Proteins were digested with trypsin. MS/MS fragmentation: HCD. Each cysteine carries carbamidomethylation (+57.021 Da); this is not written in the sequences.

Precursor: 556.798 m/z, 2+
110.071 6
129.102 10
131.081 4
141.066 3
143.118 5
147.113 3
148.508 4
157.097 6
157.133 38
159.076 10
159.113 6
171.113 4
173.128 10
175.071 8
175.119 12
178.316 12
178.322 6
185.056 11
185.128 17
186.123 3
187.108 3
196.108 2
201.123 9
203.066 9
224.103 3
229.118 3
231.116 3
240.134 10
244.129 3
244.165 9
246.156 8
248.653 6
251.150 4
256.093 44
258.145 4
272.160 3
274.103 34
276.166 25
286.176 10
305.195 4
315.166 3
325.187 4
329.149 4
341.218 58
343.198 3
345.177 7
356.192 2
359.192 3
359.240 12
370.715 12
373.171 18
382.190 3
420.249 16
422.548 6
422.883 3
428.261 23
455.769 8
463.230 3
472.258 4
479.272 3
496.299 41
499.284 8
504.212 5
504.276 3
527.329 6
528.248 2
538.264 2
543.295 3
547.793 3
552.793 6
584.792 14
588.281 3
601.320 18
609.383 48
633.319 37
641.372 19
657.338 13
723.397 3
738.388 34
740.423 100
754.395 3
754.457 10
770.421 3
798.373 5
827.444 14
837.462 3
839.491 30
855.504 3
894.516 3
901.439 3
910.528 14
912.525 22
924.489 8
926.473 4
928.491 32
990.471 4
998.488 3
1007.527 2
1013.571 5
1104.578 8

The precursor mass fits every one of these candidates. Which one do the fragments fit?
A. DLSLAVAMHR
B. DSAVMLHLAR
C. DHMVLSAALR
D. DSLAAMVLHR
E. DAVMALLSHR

Pick B, DSAVMLHLAR.

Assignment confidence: confident, 99%
Fragment matches:
* 175.12 = y1
* 246.16 = y2
* 359.24 = y3
* 496.30 = y4
* 609.38 = y5
* 305.20 = y5++
* 740.42 = y6
* 370.72 = y6++
* 839.49 = y7
* 420.25 = y7++
* 910.53 = y8
* 455.77 = y8++
* 499.28 = y9++
* 203.07 = b2
* 274.10 = b3
* 373.17 = b4
* 504.21 = b5
* 479.27 = y4-NH3
* 723.40 = y6-NH3
* 185.06 = b2-H2O
* 256.09 = b3-H2O
* 175.07 = a2
* 345.18 = a4
* 547.79 = parent-H2O++
* 131.08 = internal SA-CO
* 141.07 = internal SA-H2O
* 143.12 = internal AV-CO
* 157.13 = internal LA-CO
* 159.08 = internal SA
* 171.11 = internal AV
* 185.13 = internal LA
* 231.12 = internal VM
* 251.15 = internal LH
* 382.19 = internal MLH
* 110.07 = imm. H
Likely also present: VTGTLNVPVGR (2+, m/z 556.83): b2 201.12, b3 258.15, b4 359.19, y4 428.26, y5 527.33, y6 641.37, y7 754.46, y8 855.50, y9 912.53, y10 1013.57